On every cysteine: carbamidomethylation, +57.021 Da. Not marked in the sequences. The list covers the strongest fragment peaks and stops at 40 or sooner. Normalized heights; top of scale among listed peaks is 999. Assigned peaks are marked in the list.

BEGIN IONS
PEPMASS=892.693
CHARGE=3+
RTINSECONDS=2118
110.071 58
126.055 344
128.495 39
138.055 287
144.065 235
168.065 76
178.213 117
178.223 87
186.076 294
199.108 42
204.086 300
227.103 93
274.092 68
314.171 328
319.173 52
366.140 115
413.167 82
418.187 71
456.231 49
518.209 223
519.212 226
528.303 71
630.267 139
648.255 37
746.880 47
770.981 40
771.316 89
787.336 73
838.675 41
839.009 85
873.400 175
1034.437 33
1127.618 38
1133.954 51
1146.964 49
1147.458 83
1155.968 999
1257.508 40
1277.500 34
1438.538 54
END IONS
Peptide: unknown
Neutral mass: 2675.057 Da

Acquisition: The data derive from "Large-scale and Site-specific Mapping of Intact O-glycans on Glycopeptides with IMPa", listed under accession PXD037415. Species in the dataset: Homo sapiens and Mus musculus. The enzyme used for digestion was trypsin. Fragmentation by HCD; spectra measured on Orbitrap Fusion Lumos.